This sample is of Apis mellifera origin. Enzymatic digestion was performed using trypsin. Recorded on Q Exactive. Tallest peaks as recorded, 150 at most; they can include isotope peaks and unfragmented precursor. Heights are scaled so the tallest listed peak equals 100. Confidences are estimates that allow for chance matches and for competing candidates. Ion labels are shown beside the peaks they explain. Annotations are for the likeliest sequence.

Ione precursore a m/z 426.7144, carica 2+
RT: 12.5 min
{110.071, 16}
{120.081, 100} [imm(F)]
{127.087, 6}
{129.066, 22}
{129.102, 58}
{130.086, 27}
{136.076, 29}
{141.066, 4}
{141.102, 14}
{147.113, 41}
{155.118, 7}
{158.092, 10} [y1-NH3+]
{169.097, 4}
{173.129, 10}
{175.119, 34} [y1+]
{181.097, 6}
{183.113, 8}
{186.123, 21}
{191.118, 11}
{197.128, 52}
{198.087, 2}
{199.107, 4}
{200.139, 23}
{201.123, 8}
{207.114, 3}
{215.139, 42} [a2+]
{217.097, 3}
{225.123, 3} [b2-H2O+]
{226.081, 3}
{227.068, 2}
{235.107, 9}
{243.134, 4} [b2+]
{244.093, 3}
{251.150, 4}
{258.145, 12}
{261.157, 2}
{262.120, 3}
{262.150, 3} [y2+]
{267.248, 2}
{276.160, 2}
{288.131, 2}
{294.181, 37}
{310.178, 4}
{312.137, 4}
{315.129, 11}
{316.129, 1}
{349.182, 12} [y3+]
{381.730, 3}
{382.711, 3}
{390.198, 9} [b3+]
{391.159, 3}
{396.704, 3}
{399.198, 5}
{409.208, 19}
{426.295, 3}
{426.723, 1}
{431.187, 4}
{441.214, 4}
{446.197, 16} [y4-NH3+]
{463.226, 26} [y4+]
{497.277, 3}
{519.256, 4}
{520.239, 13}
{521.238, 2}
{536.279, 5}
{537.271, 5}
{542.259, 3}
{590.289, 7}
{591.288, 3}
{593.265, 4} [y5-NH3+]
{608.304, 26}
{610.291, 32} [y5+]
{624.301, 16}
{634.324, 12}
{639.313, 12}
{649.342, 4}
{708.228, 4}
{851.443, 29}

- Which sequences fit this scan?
  * ELFNSSR - 98%

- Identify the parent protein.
  Uncharacterized protein LOC724536 (724536, A0A7M7LIA9), residues 80 to 86.